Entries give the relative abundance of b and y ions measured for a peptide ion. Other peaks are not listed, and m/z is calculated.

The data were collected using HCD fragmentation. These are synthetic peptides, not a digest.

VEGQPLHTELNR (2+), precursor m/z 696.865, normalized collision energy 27
    1218.611:20 b11
    1164.612:100 y10
    1104.568:10 b10
    991.484:30 b9
    979.532:999 y8
    882.479:60 y7
    862.442:30 b8
    769.395:270 y6
    761.394:90 b7
    647.331:190 y11++
    632.336:240 y5
    624.335:60 b6
    582.810:539 y10++
    554.299:20 y9++
    531.289:70 y4
    511.251:20 b5
    490.270:579 y8++
    414.198:290 b4
    402.246:80 y3
    385.201:80 y6++
    289.162:40 y2
    286.140:70 b3
    229.118:420 b2
    175.119:50 y1

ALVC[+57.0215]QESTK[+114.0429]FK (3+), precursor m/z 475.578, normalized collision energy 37
    1141.531:130 y8
    981.500:280 y7
    853.441:539 y6
    724.399:889 y5
    637.367:500 y4
    572.286:60 b5
    571.269:90 y8++
    536.319:689 y3
    444.228:100 b4
    294.181:809 y2
    284.197:160 b3
    185.128:999 b2
    147.113:370 y1

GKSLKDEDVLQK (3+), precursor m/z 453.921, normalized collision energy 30
    974.515:260 y8
    972.500:210 b9
    873.431:120 b8
    846.420:420 y7
    731.393:110 y6
    602.351:230 y5
    587.819:999 y10++
    544.303:210 y9++
    543.295:130 b10++
    487.761:420 y8++
    487.324:190 y4
    486.753:80 b9++
    437.219:120 b8++
    388.255:170 y3
    386.240:80 b4
    315.184:110 b6++
    275.171:150 y2
    273.156:50 b3
    186.124:380 b2
    147.113:629 y1
    137.081:60 b3++

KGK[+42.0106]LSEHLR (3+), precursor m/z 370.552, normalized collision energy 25
    754.421:509 y6
    685.388:130 b6
    641.337:539 y5
    556.345:100 b5
    554.305:250 y4
    491.277:999 y8++
    469.313:90 b4
    462.767:140 y7++
    425.262:589 y3
    411.727:100 b7++
    377.714:100 y6++
    356.229:170 b3
    321.172:140 y5++
    288.203:450 y2
    278.676:80 b5++
    277.656:30 y4++
    213.135:410 y3++
    175.119:190 y1

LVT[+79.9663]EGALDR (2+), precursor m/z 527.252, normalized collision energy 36
    841.345:20 y7
    660.331:480 y6
    531.289:999 y5
    474.267:160 y4
    403.230:140 y3
    394.174:50 b3
    290.146:90 y2
    213.160:210 b2
    175.119:490 y1

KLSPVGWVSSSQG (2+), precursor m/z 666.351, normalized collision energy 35
    1128.605:144 b11
    1090.516:41 y11
    1041.573:155 b10
    1003.484:51 y10
    954.541:258 b9
    867.509:679 b8
    768.440:999 b7
    582.361:309 b6
    564.262:144 y6
    525.340:494 b5
    521.290:21 b10++
    477.774:124 b9++
    465.194:165 y5
    434.258:93 b8++
    426.271:21 b4
    384.724:268 b7++
    378.162:93 y4
    329.218:587 b3
    291.130:412 y3
    242.186:278 b2
    204.098:762 y2

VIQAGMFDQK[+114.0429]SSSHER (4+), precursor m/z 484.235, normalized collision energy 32
    1187.540:50 y9
    1072.513:70 y8
    944.454:220 y7
    797.357:200 y13++
    761.839:230 y12++
    733.328:120 y11++
    702.317:999 y6
    667.808:579 y10++
    615.284:400 y5
    594.274:460 y9++
    536.760:160 y8++
    528.253:579 y4
    489.221:40 y11+++
    472.731:170 y7++
    469.277:40 b5
    445.541:60 y10+++
    441.220:210 y3
    351.662:90 y6++
    341.218:80 b3
    308.146:50 y5++
    304.162:120 y2
    221.114:40 y3++
    213.160:230 b2
    175.119:240 y1